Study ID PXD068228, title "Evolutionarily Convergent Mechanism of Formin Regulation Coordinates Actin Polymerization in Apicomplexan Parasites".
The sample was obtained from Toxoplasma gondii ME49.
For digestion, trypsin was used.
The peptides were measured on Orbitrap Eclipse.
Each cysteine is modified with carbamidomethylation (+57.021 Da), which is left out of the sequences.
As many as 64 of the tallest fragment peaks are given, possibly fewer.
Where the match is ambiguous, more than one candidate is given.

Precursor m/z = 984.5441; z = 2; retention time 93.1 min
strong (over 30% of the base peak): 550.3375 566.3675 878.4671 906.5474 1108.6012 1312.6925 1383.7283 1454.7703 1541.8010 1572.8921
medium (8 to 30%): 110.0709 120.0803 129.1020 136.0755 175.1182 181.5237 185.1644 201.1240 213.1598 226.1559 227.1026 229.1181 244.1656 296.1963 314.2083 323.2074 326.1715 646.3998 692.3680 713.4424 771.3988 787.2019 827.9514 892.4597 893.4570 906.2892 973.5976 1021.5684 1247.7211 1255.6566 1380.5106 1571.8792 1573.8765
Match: VLTLSAAGFSDKLDYVLR, high, 99%
Theoretical neutral mass: 1967.0728 Da
Cleavages seen: 12 of 17
From protein: Rhoptry metalloprotease toxolysin TLN1 (TLN1, S8G9G0)
Location: 687-704
Species: Toxoplasma gondii
Residues whose order the peaks leave open: V1-L2, K12-D14, Y15-L17
Labelled peaks:
120.08 → immonium F
136.08 → immonium Y
175.12 → y1
185.16 → a2
201.12 → int LS
213.16 → b2
229.12 → int LD
296.20 → b3-H2O
314.21 → b3
550.34 → y4
692.37 → y12^2
771.40 → y14^2
827.95 → y15^2
878.47 → y16^2
906.55 → y7
1021.57 → y8
1108.60 → y9
1255.66 → y10
1312.69 → y11
1383.73 → y12
1454.77 → y13
1541.80 → y14